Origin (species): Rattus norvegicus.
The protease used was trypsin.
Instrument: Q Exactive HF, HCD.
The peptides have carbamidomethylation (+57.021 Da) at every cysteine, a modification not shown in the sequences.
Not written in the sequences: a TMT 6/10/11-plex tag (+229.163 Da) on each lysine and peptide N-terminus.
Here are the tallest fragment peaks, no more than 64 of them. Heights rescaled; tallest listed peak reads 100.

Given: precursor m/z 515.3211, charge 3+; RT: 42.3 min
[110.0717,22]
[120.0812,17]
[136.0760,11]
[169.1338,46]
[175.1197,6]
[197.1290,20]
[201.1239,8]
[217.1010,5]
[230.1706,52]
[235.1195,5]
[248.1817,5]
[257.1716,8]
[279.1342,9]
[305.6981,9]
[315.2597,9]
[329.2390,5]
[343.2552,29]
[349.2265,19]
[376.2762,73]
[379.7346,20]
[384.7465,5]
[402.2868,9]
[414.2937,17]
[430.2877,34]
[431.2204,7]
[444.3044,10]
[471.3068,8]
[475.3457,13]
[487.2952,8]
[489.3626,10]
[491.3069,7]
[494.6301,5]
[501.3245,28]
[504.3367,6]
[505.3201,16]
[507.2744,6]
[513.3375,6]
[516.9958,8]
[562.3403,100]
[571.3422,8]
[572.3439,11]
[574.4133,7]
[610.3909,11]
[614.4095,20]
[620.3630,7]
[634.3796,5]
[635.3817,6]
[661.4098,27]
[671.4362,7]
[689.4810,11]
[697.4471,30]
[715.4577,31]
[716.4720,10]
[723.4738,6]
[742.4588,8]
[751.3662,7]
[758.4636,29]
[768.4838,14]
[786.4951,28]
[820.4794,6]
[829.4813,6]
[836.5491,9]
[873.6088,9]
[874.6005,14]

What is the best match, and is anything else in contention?
1) LASLTAPVGEK [secure]

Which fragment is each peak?
562.34 (y(3)), 376.28 (y(1)), 230.17 (tag ion), 169.13 (PV-CO internal), 715.46 (b(5)), 697.45 (b(5)-H2O), 343.26 (b(1)), 758.46 (y(5)), 786.50 (b(6)), 501.32 (b(3)), 661.41 (y(4)), 379.73 (y(5)++), 614.41 (b(4)), 197.13 (PV internal), 414.29 (b(2)), 505.32 (y(2)), 768.48 (b(6)-H2O), 315.26 (a(1)), 201.12 (SL internal)
Likely also present: NYLLSLPHK (3+, m/z 514.99): 507.27 (b(2)), 513.34 (y(2)), 610.39 (y(3)), 620.36 (b(3)), 723.47 (y(4)), 820.48 (b(5))